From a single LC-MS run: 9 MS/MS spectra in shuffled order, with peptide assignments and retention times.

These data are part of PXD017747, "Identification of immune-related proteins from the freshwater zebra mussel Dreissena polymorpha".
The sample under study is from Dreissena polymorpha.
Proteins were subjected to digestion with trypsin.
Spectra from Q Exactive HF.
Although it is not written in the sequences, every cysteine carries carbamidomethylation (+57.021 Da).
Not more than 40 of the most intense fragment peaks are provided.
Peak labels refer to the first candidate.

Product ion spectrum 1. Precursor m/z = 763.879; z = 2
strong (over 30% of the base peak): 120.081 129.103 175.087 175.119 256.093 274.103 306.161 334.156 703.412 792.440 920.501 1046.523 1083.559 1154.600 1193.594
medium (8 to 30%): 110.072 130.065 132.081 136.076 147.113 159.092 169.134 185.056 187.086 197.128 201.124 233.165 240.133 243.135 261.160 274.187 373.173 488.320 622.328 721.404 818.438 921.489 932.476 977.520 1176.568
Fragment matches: {"175.119": "y1", "274.187": "y2", "488.320": "y4", "703.412": "y6", "818.438": "y7", "932.476": "y8", "1046.523": "y9", "1193.594": "y10", "334.156": "b2", "1176.568": "y10-NH3", "306.161": "a2", "120.081": "imm(F)", "159.092": "imm(W)"}
Candidate sequences:
1. FWFNNDTNTIVR (prob. 90%)
Retention time: 72.0 min

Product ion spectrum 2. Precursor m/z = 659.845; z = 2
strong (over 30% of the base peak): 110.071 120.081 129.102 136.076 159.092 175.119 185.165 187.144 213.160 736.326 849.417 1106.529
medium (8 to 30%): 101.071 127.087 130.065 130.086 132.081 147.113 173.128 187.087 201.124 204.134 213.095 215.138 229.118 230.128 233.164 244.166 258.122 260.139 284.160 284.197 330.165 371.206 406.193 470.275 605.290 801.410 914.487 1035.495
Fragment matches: {"147.113": "y1", "204.134": "y2", "406.193": "y4", "605.290": "y6", "736.326": "y7", "849.417": "y8", "1035.495": "y9", "1106.529": "y10", "213.160": "b2", "284.197": "b3", "470.275": "b4", "129.102": "y1-H2O", "130.086": "y1-NH3", "185.165": "a2", "230.128": "int(AW-CO)", "258.122": "int(AW)", "371.206": "int(AWL)", "101.071": "imm(Q)", "159.092": "imm(W)"}
Candidate sequences:
1. IVAWLMAQSDGK (prob. 99%)
Retention time: 67.3 min

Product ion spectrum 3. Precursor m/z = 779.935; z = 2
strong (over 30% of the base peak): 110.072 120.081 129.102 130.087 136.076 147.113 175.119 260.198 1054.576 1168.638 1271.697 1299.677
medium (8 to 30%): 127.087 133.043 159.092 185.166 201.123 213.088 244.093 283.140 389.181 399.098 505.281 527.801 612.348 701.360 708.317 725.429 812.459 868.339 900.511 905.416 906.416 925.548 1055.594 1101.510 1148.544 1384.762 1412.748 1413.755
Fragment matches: {"147.113": "y1", "260.198": "y2", "505.281": "y4", "612.348": "b5", "725.429": "b6", "812.459": "b7", "925.548": "b8", "527.801": "b9(2+)", "1168.638": "b10", "1299.677": "b11", "1412.748": "b12", "129.102": "y1-H2O", "130.087": "y1-NH3", "185.166": "a2", "1384.762": "a12", "1413.755": "b12 13C"}
Candidate sequences:
1. VLRNELSIENMLK (prob. 99%)
Retention time: 61.9 min

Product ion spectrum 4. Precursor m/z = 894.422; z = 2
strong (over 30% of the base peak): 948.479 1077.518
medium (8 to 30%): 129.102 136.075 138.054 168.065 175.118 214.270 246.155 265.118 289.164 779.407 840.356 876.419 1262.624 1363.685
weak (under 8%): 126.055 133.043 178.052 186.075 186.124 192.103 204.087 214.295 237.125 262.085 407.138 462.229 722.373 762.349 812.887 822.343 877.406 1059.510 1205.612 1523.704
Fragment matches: {"175.118": "y1", "246.155": "y2", "462.229": "y4", "722.373": "y6", "948.479": "y8", "1077.518": "y9", "1205.612": "y10", "1262.624": "y11", "1363.685": "y12", "1523.704": "y13", "762.349": "y13(2+)", "812.887": "y14(2+)", "265.118": "b2", "840.356": "b7", "1059.510": "y9-H2O", "407.138": "b3-H2O", "822.343": "b7-H2O", "237.125": "a2", "186.124": "int(GK)", "262.085": "int(TC)", "133.043": "imm(C(cam))", "136.075": "imm(Y)"}
Candidate sequences:
1. YTCTGKEPEFLSEAR (prob. 90%)
Retention time: 42.3 min

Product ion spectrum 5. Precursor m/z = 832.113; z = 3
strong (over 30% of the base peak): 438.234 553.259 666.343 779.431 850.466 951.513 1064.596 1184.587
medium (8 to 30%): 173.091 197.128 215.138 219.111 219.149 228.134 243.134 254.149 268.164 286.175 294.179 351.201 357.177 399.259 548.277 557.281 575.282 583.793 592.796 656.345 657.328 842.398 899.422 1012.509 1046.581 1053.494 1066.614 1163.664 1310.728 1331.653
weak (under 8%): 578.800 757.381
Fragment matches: {"294.179": "y2", "351.201": "y3", "438.234": "y4", "553.259": "y5", "666.343": "y6", "779.431": "y7", "850.466": "y8", "951.513": "y9", "1064.596": "y10", "1163.664": "y11", "1310.728": "y12", "228.134": "b3", "357.177": "b4", "842.398": "b9", "899.422": "b10", "1012.509": "b11", "557.281": "b12(2+)", "1184.587": "b13", "592.796": "b13(2+)", "1331.653": "b14", "1046.581": "y10-H2O", "548.277": "b12-H2O(2+)", "583.793": "b13-H2O(2+)", "657.328": "b14-H2O(2+)", "173.091": "int(TA)", "197.128": "int(LT-H2O)", "215.138": "int(LT)", "219.111": "int(AF)", "243.134": "int(LE)", "268.164": "int(LTA-H2O)", "286.175": "int(LTA)", "399.259": "int(LTAL)"}
Candidate sequences:
1. GGLEGDNKAGLTAFVLTALIDSGFK (prob. 99%)
Retention time: 89.5 min

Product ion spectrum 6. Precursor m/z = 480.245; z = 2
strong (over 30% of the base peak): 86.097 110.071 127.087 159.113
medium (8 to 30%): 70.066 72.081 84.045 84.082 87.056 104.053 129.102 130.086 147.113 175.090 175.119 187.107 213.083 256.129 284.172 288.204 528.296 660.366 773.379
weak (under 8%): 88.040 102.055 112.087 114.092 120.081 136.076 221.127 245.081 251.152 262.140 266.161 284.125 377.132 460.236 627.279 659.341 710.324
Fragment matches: {"147.113": "y1", "284.172": "y2", "528.296": "y4", "659.341": "y5", "773.379": "y6", "187.107": "b2", "129.102": "y1-H2O", "130.086": "y1-NH3", "266.161": "y2-H2O", "284.125": "b3-NH3", "159.113": "a2", "251.152": "int(LH)", "377.132": "int(NMM)", "72.081": "imm(V)", "84.082": "imm(K-NH3)", "86.097": "imm(L/I)", "87.056": "imm(N)", "104.053": "imm(M)", "110.071": "imm(H)"}
Candidate sequences:
1. SVNMMLHK (prob. 99%)
Retention time: 28.2 min

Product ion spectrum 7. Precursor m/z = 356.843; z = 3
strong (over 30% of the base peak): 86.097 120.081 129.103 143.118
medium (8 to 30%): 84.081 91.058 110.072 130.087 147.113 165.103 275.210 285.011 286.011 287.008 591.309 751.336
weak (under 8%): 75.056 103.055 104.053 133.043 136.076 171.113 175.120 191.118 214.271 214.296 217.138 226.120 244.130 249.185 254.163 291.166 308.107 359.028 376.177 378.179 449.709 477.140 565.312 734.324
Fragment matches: {"147.113": "y1", "275.210": "y2", "591.309": "y5", "751.336": "y6", "376.177": "y6(2+)", "449.709": "y7(2+)", "171.113": "b2", "129.103": "y1-H2O", "130.087": "y1-NH3", "244.130": "y4-NH3(2+)", "734.324": "y6-NH3", "143.118": "a2", "308.107": "int(FC)", "477.140": "int(CSND)", "84.081": "imm(K-NH3)", "86.097": "imm(L/I)", "120.081": "imm(F)", "133.043": "imm(C(cam))"}
Candidate sequences:
1. GIFCSNDKK (prob. 99%)
Retention time: 19.6 min

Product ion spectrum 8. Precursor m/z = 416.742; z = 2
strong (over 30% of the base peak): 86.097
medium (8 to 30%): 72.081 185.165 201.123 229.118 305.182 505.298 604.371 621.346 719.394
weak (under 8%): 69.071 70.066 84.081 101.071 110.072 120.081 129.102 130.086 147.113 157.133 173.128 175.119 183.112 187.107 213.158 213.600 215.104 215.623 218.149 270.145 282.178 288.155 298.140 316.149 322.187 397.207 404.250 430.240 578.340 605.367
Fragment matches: {"147.113": "y1", "218.149": "y2", "305.182": "y3", "404.250": "y4", "505.298": "y5", "604.371": "y6", "719.394": "y7", "229.118": "b2", "129.102": "y1-H2O", "130.086": "y1-NH3", "288.155": "y3-NH3", "201.123": "a2", "187.107": "int(VS)", "215.104": "int(DV)", "298.140": "int(DVT-H2O)", "316.149": "int(DVT)", "72.081": "imm(V)", "84.081": "imm(K-NH3)", "86.097": "imm(L/I)"}
Candidate sequences:
1. IDVTVSAK (prob. 99%)
Retention time: 32.6 min

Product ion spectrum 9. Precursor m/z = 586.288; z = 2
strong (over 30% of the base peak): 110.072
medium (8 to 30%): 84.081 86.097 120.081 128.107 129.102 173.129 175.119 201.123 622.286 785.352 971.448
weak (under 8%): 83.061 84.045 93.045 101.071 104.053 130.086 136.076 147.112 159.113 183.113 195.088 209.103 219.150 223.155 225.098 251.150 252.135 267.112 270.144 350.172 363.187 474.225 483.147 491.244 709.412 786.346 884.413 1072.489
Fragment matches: {"147.112": "y1", "363.187": "y3", "491.244": "y4", "622.286": "y5", "785.352": "y6", "884.413": "y7", "971.448": "y8", "1072.489": "y9", "201.123": "b2", "129.102": "y1-H2O", "130.086": "y1-NH3", "474.225": "y4-NH3", "183.113": "b2-H2O", "270.144": "b3-H2O", "173.129": "a2", "350.172": "int(SVY)", "84.045": "imm(Q-NH3)", "84.081": "imm(K-NH3)", "101.071": "imm(Q)", "104.053": "imm(M)", "136.076": "imm(Y)"}
Candidate sequences:
1. VTSVYMQTDK (prob. 99%)
Retention time: 31.7 min